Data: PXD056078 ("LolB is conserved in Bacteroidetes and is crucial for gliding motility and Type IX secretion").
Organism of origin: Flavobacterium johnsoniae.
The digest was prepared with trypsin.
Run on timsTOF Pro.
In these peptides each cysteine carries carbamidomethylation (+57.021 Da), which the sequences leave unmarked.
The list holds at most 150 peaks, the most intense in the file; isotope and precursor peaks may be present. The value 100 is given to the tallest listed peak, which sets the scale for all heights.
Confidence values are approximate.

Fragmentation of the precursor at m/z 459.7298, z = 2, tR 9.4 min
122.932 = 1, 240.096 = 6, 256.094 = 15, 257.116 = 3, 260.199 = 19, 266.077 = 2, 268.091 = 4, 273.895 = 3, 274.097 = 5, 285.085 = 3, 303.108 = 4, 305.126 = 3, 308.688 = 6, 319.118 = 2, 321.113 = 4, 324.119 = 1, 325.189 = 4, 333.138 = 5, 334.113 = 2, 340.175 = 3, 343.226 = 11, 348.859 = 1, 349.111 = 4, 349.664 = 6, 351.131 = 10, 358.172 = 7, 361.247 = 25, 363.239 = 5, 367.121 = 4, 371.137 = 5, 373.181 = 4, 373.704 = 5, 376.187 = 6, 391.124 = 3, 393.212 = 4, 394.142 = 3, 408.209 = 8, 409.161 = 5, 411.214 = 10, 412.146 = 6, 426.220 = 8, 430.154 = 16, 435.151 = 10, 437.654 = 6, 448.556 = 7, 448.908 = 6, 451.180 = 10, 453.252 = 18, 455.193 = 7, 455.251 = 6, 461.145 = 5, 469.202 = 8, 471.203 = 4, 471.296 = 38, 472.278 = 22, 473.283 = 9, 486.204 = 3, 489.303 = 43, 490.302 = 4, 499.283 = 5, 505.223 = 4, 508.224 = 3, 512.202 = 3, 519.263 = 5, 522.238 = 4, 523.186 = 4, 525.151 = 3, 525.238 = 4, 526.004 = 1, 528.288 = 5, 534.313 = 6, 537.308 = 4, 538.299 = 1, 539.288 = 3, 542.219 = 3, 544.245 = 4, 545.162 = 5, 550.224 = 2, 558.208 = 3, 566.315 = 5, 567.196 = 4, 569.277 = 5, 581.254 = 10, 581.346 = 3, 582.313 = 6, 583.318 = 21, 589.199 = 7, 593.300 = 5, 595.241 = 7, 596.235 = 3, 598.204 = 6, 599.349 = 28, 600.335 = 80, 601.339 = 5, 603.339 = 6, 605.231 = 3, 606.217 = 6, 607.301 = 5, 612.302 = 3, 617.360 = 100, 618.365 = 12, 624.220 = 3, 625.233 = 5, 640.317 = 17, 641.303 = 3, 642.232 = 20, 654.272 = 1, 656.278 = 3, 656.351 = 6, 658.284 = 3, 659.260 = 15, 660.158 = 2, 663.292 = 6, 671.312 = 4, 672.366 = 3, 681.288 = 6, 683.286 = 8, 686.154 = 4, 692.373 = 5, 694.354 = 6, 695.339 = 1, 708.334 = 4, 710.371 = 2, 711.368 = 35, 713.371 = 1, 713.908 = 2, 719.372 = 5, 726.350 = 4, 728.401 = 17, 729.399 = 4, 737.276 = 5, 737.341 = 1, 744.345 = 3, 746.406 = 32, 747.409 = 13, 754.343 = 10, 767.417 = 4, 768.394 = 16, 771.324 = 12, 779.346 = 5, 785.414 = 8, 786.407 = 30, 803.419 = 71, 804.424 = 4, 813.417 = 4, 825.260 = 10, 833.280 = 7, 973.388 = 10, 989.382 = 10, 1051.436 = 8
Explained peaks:
ion	m/z
y2 +IK	260.20
y3 +T	361.25
y4 +Q	489.30
y5 +Q	617.36
y6 +E	746.41
y6(2+)	373.70
y7 +G	803.42
b4	430.15
b5 +Q	558.21
b6 +T	659.26
y4-H2O	471.30
y4-NH3	472.28
y5-H2O	599.35
y5-NH3	600.34
y6-H2O	728.40
y7-H2O	785.41
y7-NH3	786.41
y7-H2O(2+)	393.21
b4-H2O	412.15
b6-NH3	642.23
b7-H2O	754.34
internal QQT	358.17
y4-NH3 iso1	473.28
y4 iso1	490.30
y5-NH3 iso1	601.34
y5 iso1	618.37
y6-H2O iso1	729.40
y6 iso1	747.41
y7 iso1	804.42
Call: N[Deamidated]GEQQTIK 99%
Modifications: deamidation on N1; Elemental formula: C37H63N11O16; Matched intensity: 49%; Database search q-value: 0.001; Protein's organism: Flavobacterium johnsoniae; Neutral mass: 917.445 Da; Order not fixed by the main ion series: I7-K8